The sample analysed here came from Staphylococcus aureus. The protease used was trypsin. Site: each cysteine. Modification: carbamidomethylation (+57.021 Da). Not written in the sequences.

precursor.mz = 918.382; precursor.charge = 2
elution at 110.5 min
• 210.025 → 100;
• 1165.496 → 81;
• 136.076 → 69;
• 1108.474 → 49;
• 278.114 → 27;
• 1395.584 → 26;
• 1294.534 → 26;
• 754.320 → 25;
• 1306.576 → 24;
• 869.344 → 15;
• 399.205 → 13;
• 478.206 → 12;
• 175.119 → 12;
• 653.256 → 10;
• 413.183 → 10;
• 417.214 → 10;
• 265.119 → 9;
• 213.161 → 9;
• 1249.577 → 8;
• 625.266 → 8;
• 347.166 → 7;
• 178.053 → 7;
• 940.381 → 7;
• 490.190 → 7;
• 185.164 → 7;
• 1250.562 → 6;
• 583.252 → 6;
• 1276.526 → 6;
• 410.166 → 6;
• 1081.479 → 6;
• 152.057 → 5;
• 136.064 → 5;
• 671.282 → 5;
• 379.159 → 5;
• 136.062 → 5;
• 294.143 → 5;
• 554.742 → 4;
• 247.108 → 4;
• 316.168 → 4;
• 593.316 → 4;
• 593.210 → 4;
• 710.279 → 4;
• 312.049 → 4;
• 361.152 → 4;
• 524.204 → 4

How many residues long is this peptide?
It contains 17 residues.

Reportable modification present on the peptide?
None.

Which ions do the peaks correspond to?
175.12 is y1+ +R, 347.17 is y3+ +GD, 478.21 is y4+ +M, 754.32 is y6+ +FE, 869.34 is y7+ +D, 940.38 is y8+ +A, 1108.47 is y10+ +PA, 554.74 is y10++, 1165.50 is y11+ +G, 583.25 is y11++, 1294.53 is y12+ +E, 1395.58 is y13+ +T, 278.11 is b3+ +GGY, 1276.53 is y12-H2O+, 653.26 is b6-H2O+, 710.28 is b7-H2O+, 247.11 is internal YT-H2O, 265.12 is internal YT, 136.08 is imm. Y

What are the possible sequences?
GGYYTEGPAADFEMGDR
Estimated confidence: firm, 99%

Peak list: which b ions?
b3.

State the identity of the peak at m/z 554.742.
The annotation at m/z 554.742 is y10++, which stands for the last 10 residues (PAADFEMGDR), charge 2+.

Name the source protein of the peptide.
FMN-dependent NADH:quinone oxidoreductase (azoR, Q932K5), residues 145 to 161.